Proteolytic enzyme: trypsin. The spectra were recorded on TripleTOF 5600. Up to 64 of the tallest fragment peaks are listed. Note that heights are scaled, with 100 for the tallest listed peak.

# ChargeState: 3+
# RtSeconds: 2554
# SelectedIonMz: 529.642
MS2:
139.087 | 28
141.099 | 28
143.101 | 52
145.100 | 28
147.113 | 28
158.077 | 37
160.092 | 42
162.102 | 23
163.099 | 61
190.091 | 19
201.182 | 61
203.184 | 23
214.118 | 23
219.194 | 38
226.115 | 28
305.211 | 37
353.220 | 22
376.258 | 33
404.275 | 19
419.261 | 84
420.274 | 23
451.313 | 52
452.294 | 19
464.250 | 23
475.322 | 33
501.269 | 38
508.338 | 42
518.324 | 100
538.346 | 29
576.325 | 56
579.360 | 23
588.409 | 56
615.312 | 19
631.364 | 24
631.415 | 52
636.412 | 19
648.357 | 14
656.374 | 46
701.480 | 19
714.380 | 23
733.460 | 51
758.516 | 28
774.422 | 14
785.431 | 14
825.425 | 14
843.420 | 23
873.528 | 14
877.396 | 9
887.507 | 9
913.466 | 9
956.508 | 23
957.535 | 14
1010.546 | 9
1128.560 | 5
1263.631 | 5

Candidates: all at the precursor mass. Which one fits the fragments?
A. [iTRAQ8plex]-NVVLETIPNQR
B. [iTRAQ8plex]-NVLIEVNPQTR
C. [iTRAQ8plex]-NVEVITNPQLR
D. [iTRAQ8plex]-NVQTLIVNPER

B, sequence [iTRAQ8plex]-NVLIEVNPQTR. The number of matched b and y ions is 2 for A, 9 for B, 2 for C and 2 for D.

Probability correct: 0.99
Fragment ions: 305.21 -> intact tag, 419.26 -> b1, 501.27 -> y4, 518.32 -> b2, 576.33 -> y10-NH3^2, 615.31 -> y5, 631.42 -> b3, 714.38 -> y6, 825.43 -> y7-H2O, 843.42 -> y7, 873.53 -> b5, 956.51 -> y8